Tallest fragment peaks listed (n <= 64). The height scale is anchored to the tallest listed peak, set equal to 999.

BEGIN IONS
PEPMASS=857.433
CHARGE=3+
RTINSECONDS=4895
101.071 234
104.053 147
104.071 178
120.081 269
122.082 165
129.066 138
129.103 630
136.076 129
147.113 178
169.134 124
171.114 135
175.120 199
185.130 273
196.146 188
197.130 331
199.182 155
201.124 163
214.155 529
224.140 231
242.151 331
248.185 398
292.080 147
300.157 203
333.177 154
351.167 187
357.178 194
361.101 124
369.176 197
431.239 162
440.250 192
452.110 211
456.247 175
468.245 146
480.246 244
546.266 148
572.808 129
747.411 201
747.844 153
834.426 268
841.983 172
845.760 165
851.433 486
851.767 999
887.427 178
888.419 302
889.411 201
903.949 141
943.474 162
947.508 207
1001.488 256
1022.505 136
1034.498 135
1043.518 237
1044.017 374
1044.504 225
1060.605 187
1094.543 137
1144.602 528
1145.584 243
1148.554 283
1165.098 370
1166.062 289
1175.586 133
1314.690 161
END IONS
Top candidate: QLSGVEAIC(+57.02)KDGHDILSPGLFGEK 90%
Theoretical neutral mass: 2569.2846 Da
Share of listed intensity explained: 48%
Bonds covered: 10 of 23
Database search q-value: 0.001
Stretches of unproven order: Q1-L2, S3-V5, E6-A7, I8-D14, P18-L20, G22-E23
Fragment matches:
147.113 → y1 +K
333.177 → y3 +GE
480.246 → y4 +F
747.411 → y7 +PGL
834.426 → y8 +S
947.508 → y9 +L
1060.605 → y10 +I
943.474 → y17 2+
1043.518 → y19 2+ +EA
1165.098 → y22 2+ +SGV
242.151 → b2 +QL
129.103 → y1-H2O
1034.498 → y19-H2O 2+
224.140 → b2-H2O
369.176 → b4-NH3
468.245 → b5-NH3
903.949 → b17-NH3 2+
101.071 → a1
214.155 → a2
851.433 → prec-H2O 3+
851.767 → prec-NH3 3+
300.157 → int VEA
357.178 → int GVEA
120.081 → F immonium
1044.017 → y19 2+ M+1
Looks chimeric with: MC(+57.02)C(+57.02)LFINDLDAGAGR/2 at m/z 856.88, with y1 175.120, b2 292.080, y5 431.239, b3 452.110, y6 546.266, y9 888.419

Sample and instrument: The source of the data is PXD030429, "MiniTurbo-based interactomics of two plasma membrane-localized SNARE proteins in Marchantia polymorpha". The origin of the sample is Marchantia polymorpha. The digest was prepared with trypsin. Fragmentation: HCD; instrument: Q Exactive.